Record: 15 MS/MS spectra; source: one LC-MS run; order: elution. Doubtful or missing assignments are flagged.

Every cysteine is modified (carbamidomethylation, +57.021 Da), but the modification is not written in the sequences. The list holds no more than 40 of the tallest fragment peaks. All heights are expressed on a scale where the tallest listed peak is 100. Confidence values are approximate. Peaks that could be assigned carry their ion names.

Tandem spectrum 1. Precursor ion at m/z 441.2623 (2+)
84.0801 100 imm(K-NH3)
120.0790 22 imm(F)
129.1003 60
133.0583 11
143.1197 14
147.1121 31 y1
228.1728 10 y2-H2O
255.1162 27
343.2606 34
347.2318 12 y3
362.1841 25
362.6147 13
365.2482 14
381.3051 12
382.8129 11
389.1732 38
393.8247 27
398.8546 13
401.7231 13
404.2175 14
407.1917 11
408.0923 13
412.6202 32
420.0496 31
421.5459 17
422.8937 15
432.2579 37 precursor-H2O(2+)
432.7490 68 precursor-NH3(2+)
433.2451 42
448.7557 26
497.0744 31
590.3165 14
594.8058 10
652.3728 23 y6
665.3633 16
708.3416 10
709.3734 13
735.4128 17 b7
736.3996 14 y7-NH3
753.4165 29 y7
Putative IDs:
  KTGTFTVK (high, 98%)
Formula: C40H68N10O12; Intensity explained: 37%; Source protein: Small ribosomal subunit protein eS4 (rps4E, I3R7P7)

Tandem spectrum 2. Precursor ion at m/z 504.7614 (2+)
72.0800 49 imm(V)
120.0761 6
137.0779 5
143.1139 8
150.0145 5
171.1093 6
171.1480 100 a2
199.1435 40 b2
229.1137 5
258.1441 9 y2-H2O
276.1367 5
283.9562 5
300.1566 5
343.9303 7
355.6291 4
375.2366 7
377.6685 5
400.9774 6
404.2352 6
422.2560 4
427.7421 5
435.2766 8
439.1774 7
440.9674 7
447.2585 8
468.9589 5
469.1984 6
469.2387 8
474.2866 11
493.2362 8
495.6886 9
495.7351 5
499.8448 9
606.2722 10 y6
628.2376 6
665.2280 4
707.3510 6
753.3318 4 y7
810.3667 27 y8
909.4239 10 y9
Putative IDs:
  VVGFAGSDEK (fairly high, 90%)
Formula: C44H69N11O16; Intensity explained: 55%; Source protein: Oxidoreductase (HFX_2166, I3R6J5)

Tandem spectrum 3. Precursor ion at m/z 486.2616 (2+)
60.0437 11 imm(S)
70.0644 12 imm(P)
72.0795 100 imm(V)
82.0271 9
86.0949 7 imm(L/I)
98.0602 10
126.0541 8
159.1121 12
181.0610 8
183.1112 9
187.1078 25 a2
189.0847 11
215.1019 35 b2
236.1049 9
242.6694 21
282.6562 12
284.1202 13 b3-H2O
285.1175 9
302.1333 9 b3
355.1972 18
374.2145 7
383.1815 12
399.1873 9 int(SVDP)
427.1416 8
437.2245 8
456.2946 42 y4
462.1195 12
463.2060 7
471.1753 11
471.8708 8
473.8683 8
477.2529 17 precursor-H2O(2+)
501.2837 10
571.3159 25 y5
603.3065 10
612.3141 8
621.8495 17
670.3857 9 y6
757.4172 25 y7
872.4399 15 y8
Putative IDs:
  VDSVDPALR (high, 99%)
Formula: C41H70N12O15; Intensity explained: 57%; Source protein: AAA family ATPase (aaa, I3R764)

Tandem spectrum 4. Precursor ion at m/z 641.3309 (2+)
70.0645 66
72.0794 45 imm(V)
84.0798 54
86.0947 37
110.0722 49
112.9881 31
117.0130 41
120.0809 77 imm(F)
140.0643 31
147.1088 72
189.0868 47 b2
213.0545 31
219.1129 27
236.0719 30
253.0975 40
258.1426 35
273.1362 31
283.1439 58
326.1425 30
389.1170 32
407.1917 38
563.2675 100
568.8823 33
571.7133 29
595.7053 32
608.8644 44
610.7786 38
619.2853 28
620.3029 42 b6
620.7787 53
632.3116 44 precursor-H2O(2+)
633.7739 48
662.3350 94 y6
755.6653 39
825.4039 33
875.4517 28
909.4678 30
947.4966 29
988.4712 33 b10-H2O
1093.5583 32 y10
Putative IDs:
  TSFVANTGEVTR (low, 55%)

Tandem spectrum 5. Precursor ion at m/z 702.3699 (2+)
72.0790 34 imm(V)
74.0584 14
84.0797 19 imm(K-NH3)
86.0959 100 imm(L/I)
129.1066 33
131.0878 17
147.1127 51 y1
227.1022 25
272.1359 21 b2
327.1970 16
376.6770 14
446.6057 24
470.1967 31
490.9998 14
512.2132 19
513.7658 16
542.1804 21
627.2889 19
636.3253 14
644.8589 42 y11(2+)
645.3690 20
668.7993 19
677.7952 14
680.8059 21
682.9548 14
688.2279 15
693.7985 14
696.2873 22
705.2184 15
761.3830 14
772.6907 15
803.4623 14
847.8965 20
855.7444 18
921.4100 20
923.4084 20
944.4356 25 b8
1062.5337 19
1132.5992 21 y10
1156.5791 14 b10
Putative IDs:
  DRTEELAEIVTK (fairly high, 90%)
Formula: C59H102N16O23; Intensity explained: 37%; Source protein: Aldehyde dehydrogenase (putA, I3R3V2)

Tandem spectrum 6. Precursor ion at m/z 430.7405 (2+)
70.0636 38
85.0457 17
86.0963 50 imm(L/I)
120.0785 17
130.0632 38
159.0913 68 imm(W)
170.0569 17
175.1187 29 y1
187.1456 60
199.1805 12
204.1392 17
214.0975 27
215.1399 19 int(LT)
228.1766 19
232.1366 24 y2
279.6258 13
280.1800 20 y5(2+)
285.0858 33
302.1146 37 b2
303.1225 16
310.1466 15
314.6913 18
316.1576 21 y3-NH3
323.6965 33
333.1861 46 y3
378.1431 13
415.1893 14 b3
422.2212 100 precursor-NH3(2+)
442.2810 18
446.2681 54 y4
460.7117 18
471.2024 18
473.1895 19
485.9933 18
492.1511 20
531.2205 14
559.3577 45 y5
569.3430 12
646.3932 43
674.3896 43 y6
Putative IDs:
  WDLLTGR (fairly high, 90%)
Formula: C39H61N11O11; Intensity explained: 49%

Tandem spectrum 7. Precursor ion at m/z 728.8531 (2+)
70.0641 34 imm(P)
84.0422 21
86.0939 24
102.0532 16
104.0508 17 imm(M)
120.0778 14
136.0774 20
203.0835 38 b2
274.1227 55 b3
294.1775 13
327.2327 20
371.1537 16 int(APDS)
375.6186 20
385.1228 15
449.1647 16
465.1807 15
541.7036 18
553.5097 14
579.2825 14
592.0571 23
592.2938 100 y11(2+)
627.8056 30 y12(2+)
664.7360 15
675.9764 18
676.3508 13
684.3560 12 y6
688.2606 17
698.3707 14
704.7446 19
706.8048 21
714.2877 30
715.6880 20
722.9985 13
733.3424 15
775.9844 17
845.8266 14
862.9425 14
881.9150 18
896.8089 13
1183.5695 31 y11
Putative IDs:
  MAAPDSTVFSFGAR (low, 60%)

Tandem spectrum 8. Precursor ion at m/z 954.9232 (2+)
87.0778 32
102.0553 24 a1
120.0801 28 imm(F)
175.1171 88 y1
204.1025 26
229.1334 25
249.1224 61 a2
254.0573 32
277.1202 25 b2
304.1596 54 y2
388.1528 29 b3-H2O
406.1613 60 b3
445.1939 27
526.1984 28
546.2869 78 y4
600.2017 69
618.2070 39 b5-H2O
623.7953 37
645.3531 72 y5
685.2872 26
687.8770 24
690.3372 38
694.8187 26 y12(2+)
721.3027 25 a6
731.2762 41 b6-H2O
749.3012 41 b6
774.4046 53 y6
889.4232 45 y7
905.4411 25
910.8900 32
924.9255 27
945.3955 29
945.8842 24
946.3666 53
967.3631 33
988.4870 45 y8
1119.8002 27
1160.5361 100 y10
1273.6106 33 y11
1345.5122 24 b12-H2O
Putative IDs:
  EFEDDLGDVDEVELER (high, 99%)
Formula: C80H121N19O35; Intensity explained: 62%; Source protein: Aconitate hydratase (acnA, I3R1X8)

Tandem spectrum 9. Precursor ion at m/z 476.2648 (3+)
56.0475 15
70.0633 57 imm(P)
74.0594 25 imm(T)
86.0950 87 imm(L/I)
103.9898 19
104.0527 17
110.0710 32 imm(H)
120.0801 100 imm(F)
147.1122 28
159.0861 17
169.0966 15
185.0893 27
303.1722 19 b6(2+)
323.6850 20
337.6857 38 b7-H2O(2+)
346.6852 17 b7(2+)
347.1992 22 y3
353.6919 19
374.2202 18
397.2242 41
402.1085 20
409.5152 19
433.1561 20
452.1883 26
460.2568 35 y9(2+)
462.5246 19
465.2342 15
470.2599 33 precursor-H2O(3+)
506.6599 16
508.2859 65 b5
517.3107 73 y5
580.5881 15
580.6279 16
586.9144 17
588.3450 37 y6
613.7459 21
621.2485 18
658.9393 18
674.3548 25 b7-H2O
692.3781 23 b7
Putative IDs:
  HGVTLPSFAGLTAR (fairly high, 90%)
Formula: C64H103N19O18; Intensity explained: 59%; Source protein: 3-ketoacyl-CoA thiolase (phaAa, I3R3D1)

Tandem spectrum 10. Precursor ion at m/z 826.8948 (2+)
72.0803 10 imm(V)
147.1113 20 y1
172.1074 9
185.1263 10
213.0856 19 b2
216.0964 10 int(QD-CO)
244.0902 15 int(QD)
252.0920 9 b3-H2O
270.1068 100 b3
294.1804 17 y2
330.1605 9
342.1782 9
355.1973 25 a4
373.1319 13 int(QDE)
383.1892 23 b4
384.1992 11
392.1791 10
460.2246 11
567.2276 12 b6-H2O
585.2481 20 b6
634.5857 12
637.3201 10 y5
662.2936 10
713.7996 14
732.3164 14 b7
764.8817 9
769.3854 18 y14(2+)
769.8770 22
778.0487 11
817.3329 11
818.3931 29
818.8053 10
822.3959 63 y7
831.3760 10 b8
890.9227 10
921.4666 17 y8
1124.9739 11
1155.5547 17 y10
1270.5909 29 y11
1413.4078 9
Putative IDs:
  DPGIDSFVGQDEVFK (high, 99%)
Formula: C74H109N17O26; Intensity explained: 67%; Source protein: Dimethyl sulfoxide reductase (dmsA, I3R6N6)

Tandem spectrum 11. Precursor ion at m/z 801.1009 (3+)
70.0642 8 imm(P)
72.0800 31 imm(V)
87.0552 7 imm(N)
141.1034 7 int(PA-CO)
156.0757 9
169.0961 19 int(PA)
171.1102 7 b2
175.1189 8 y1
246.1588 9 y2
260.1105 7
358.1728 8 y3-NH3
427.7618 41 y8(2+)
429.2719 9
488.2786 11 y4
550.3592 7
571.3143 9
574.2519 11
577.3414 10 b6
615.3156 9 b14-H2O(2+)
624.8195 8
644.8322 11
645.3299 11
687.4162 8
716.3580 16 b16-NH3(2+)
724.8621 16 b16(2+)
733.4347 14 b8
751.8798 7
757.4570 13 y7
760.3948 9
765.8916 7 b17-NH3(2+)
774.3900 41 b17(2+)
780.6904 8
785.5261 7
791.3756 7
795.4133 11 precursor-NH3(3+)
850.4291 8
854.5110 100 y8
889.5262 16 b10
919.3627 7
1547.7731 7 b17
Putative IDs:
  AVVHGIGVGVGEDGSNVPAVVLEAR (fairly high, 90%)
Formula: C104H173N31O34; Intensity explained: 74%; Source protein: Bifunctional nuclease family protein (HFX_1613, I3R509)

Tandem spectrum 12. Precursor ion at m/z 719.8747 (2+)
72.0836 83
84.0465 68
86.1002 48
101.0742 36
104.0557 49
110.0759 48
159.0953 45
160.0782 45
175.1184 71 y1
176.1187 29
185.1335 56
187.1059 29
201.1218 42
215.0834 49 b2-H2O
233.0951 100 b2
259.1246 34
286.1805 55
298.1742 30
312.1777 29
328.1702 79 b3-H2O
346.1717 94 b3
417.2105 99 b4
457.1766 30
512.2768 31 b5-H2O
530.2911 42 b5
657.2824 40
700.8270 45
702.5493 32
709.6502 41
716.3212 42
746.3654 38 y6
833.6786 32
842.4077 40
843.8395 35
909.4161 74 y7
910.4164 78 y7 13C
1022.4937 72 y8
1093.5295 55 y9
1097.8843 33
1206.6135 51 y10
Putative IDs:
  MTLALYEDVLDR (fairly high, 90%)
Formula: C63H103N15O21S; Intensity explained: 46%

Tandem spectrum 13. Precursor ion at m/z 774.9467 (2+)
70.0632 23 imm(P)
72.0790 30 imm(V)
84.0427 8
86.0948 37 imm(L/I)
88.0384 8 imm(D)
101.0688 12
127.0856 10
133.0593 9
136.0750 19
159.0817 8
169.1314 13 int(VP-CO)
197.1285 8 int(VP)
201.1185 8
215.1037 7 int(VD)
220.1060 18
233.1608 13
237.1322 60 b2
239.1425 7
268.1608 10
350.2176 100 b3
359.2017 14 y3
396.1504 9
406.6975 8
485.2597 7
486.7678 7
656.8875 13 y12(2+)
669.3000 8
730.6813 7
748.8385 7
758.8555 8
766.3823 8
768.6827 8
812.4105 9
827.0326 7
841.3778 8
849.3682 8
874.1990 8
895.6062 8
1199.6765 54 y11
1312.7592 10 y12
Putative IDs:
  VHIPLVDIFGVPSR (low, 60%)

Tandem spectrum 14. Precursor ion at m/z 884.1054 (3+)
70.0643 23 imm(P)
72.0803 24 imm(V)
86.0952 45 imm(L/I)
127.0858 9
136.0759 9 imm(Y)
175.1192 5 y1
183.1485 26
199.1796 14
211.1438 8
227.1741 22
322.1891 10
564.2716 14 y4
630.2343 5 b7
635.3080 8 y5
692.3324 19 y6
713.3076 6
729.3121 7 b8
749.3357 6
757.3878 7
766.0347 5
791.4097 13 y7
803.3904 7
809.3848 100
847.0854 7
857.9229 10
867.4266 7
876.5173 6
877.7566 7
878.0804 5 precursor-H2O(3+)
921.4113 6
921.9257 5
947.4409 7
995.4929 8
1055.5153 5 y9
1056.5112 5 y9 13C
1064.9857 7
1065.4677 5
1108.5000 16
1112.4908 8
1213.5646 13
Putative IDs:
  AAEGDGEVPDEIELAVTYVGAPEYR (fairly high, 90%)
Formula: C116H176N28O43; Intensity explained: 36%; Source protein: Translation initiation factor 2 subunit alpha (eif2A, I3R2C2)

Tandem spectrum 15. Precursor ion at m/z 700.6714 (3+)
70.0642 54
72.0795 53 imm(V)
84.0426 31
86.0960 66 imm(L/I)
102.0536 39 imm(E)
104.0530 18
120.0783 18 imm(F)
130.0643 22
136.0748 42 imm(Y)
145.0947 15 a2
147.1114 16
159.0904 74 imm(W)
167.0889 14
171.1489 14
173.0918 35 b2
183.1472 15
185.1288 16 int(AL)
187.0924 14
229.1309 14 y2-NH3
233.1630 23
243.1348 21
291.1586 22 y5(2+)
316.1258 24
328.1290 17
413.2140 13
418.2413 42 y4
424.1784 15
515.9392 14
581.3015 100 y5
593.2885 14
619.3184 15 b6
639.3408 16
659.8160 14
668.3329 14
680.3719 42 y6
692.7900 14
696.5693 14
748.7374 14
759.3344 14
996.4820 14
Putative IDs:
  TAALDFLDEEWEVYATAR (fairly high, 90%)
Formula: C95H138N22O32; Intensity explained: 57%; Source protein: SDR family oxidoreductase (yusZ4, I3R2E7)

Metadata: Sample species: Haloferax mediterranei ATCC 33500. Digestion of the proteins employed trypsin. The fragmentation method was CID.